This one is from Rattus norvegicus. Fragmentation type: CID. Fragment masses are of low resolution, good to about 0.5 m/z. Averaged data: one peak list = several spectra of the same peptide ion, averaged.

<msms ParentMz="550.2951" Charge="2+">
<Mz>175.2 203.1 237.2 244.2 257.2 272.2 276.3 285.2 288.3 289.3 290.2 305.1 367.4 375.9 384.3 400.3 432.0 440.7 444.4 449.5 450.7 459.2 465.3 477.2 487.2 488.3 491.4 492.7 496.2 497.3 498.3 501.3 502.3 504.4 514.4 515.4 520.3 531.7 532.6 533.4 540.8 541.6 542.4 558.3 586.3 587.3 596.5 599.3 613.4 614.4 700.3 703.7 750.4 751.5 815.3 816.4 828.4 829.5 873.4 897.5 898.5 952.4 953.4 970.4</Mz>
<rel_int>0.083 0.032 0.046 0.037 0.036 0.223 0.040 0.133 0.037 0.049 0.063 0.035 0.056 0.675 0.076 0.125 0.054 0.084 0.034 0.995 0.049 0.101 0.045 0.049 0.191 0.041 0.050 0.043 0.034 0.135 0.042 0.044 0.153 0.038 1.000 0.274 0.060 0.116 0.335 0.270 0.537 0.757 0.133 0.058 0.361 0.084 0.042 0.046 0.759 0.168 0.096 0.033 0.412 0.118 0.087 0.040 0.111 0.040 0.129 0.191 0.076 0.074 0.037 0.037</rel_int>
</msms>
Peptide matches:
#1 AMFHVNKPR	99%
Chemical formula: C49H78N16O11S; Monoisotopic mass: 1098.5757 Da; Matched intensity: 69%; Backbone bonds with an ion: 6 of 8; Protein match: Fetuin-B (Fetub, Q9QX79); Location: 122-130; Organism: Rattus norvegicus; Residues whose order the peaks leave open: A1-M2, P8-R9
Explained peaks: 272.2 y2, 400.3 y3, 514.4 y4, 613.4 y5, 750.4 y6, 375.9 y6++, 897.5 y7, 449.5 y7++, 203.1 b2, 487.2 b4, 586.3 b5, 700.3 b6, 828.4 b7, 497.3 y4-NH3, 459.2 a4, 558.3 a5, 175.2 y1 or a2, 541.6 parent-H2O++, 488.3 b4 iso1, 498.3 y4-NH3 iso1, 515.4 y4 iso1, 587.3 b5 iso1, 614.4 y5 iso1, 751.5 y6 iso1, 829.5 b7 iso1, 898.5 y7 iso1